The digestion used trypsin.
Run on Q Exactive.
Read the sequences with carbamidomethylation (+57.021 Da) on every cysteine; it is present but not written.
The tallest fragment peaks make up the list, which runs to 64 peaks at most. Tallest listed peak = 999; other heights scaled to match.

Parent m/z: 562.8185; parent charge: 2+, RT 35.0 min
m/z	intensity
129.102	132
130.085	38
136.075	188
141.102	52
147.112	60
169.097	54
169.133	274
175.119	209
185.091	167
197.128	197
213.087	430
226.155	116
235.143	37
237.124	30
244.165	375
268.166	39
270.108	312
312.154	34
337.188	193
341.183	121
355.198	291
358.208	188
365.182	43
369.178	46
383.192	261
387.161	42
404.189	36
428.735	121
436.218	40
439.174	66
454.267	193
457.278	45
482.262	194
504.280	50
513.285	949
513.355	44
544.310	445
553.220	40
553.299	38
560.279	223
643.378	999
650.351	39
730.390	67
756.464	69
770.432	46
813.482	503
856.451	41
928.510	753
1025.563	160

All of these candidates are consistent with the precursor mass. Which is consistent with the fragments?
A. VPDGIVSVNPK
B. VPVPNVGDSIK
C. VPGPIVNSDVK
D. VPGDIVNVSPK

A, namely VPDGIVSVNPK.

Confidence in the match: 99%
Marked peaks: 129.102 y1-H2O, 130.085 y1-NH3, 147.112 y1, 169.133 a2, 185.091 PD-CO internal, 197.128 b2, 213.087 PD internal, 226.155 y2-H2O, 244.165 y2, 270.108 PDG internal, 312.154 b3, 341.183 y3-NH3, 358.208 y3, 369.178 b4, 383.192 PDGI internal, 454.267 a5, 457.278 y4, 482.262 b5, 504.280 y10-H2O++, 513.285 y10++, 544.310 y5, 643.378 y6, 650.351 b7-H2O, 756.464 y7, 813.482 y8, 928.510 y9, 1025.563 y10